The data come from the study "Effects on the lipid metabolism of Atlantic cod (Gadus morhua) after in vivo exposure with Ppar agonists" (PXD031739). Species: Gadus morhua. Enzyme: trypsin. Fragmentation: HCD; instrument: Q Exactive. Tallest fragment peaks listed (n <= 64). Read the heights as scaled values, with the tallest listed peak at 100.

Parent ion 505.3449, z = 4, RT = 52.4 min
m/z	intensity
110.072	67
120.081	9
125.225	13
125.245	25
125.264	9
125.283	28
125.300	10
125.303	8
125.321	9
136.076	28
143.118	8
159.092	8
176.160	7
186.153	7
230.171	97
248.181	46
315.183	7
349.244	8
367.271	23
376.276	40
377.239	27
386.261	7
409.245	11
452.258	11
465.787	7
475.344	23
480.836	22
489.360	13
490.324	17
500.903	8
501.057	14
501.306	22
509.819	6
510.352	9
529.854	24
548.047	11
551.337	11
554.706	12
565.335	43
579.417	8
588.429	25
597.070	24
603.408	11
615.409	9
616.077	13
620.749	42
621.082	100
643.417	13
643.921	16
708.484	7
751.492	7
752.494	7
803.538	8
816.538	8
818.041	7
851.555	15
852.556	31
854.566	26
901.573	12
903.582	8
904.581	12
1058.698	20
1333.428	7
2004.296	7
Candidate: [+229.1629]-FIIK[+229.1629]PIDK[+229.1629]K[+229.1629] (99%)
Mods: a TMT 6/10/11-plex tag on the N-terminus, a TMT 6/10/11-plex tag on K4, a TMT 6/10/11-plex tag on K8 and a TMT 6/10/11-plex tag on K9
Theoretical neutral mass: 2017.3475 Da
Mass error: +1.5 ppm
Backbone bonds with an ion: 6 of 8
Interpreted peaks: 376.276 = y1; 367.271 = y2++; 1058.698 = y5; 529.854 = y5++; 708.484 = y6++; 510.352 = y7+++; 548.047 = y8+++; 377.239 = b1; 490.324 = b2; 603.408 = b3; 480.836 = b4++; 643.417 = b7++; 349.244 = a1; 120.081 = imm(F); 230.171 = whole tag; 643.921 = b7++ isotope